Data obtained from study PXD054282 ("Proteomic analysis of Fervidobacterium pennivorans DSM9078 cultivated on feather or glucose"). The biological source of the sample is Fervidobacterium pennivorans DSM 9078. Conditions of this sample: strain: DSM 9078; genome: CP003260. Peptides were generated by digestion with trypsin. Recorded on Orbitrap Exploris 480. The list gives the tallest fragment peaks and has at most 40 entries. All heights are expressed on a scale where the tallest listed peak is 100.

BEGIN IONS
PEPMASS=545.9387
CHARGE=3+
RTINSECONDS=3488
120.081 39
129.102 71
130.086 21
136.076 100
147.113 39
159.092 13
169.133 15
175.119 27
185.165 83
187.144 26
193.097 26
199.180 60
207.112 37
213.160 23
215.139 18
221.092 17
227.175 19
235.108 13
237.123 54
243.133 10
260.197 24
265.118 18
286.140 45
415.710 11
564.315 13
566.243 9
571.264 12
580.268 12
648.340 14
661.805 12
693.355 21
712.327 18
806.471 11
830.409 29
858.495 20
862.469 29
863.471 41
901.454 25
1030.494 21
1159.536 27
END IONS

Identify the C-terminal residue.
Arginine, R.

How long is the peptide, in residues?
Residue count: 13.

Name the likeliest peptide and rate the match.
1. LVTYEEAHEFIER, probability 0.99

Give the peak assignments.
120.08 [Imm-F], 136.08 [Imm-Y], 175.12 [y1], 185.17 [a2], 213.16 [b2], 215.14 [internal IE-28], 237.12 [internal TY-28], 243.13 [internal IE], 265.12 [internal TY], 415.71 [y6(2+)], 564.32 [y4], 571.26 [y9-18(2+)], 580.27 [y9(2+)], 661.81 [y10(2+)], 693.36 [y5], 712.33 [y11(2+)], 830.41 [y6], 901.45 [y7], 1030.49 [y8], 1159.54 [y9]

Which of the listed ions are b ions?
b2.

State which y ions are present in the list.
y1, y4, y5, y6, y7, y8, y9, y10 and y11.

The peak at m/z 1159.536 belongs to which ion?
The peak at m/z 1159.536 belongs to y9, i.e. the last 9 residues (EEAHEFIER), charge 1+.